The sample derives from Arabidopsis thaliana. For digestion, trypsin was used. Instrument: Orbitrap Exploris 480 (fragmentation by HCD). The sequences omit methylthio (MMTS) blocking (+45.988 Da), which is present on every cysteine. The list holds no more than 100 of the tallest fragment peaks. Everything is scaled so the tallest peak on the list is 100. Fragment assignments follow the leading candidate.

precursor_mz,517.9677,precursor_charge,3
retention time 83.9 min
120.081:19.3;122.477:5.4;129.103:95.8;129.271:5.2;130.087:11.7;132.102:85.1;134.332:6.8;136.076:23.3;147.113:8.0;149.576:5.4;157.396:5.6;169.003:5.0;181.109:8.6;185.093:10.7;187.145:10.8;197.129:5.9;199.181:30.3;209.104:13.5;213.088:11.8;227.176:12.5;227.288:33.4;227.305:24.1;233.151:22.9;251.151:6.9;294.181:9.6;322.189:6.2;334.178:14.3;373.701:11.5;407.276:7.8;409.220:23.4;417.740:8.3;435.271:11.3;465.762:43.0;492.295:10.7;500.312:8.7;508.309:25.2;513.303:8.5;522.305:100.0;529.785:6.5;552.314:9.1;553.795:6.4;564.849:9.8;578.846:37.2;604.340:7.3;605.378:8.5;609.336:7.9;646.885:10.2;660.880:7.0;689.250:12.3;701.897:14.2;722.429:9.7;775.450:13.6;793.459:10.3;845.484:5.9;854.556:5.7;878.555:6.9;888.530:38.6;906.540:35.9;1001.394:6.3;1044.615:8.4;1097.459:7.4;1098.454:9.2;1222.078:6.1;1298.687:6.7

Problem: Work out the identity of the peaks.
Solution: 132.102 [y_1] | 136.076 [immonium Y] | 181.109 [internal-AH-CO] | 199.181 [a_2] | 209.104 [internal-AH] | 227.176 [b_2] | 233.151 [y_2] | 251.151 [internal-LH] | 322.189 [internal-LAH] | 407.276 [a_4] | 409.220 [internal-HGIT] | 435.271 [b_4] | 492.295 [b_5] | 513.303 [b_10-H2O^2] | 522.305 [b_10^2] | 578.846 [b_11^2] | 605.378 [b_6] | 701.897 [b_13-H2O^2] | 775.450 [b_8-H2O] | 793.459 [b_8] | 888.530 [b_9-H2O] | 906.540 [b_9]

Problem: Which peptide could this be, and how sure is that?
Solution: {"ILAHGITSLHLYTL": "very strong, 99%"}